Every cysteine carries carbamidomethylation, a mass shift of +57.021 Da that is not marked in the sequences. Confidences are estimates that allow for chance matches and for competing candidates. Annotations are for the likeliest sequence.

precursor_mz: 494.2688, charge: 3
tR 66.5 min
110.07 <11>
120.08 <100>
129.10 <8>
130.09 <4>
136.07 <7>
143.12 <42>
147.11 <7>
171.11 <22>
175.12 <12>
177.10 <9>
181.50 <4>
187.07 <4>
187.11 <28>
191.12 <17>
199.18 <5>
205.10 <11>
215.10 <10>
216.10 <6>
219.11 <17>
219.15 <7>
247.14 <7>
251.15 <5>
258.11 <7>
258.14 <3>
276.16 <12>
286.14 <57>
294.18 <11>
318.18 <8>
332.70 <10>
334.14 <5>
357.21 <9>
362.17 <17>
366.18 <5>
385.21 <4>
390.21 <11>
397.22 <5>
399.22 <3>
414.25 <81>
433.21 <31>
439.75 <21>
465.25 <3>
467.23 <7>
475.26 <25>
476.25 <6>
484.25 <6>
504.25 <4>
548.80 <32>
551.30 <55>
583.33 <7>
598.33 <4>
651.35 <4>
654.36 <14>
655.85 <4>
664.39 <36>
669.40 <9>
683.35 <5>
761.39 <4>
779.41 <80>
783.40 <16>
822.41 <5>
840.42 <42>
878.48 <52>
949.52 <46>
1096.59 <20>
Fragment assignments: 175.12 [y1+ +R] | 414.25 [y4+ +PAA] | 551.30 [y5+ +H] | 276.16 [y5++] | 664.39 [y6+ +I] | 332.70 [y6++] | 779.41 [y7+ +D] | 390.21 [y7++] | 878.48 [y8+ +V] | 439.75 [y8++] | 949.52 [y9+ +A] | 475.26 [y9++] | 1096.59 [y10+ +F] | 548.80 [y10++] | 598.33 [y11++ +V] | 399.22 [y11+++] | 655.85 [y12++ +D] | 171.11 [b2+ +VA] | 286.14 [b3+ +D] | 385.21 [b4+ +V] | 397.22 [y4-NH3+] | 143.12 [a2+] | 258.14 [a3+] | 357.21 [a4+] | 187.07 [int. AD] | 187.11 [int. DV-CO] | 191.12 [int. FA-CO] | 215.10 [int. DV] | 219.11 [int. FA] | 219.15 [int. VF-CO] | 247.14 [int. VF] | 251.15 [int. IH] | 318.18 [int. VFA] | 362.17 [int. DVF] | 366.18 [int. DIH] | 433.21 [int. ADVF] | 465.25 [int. VDIH] | 110.07 [immonium H] | 120.08 [immonium F]
Top candidate: VADVFAVDIHPAAR, high
Chemical formula: C67H105N19O19
Calculated mass: 1479.7834 Da
Precursor error: +0.8 ppm
Source protein: serine O-acetyltransferase (KIW84_045404, A0A9D5AX68)
Protein's organism: Pisum sativum
Neutral mass: 1479.785 Da

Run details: Origin (species): Lathyrus oleraceus. Recorded for this sample: material: chloroplast membrane fraction; extract: sucrose gradient membrane fraction, in-gel tryptic digest. Proteins were proteolysed with trypsin. MS instrument: Orbitrap Eclipse.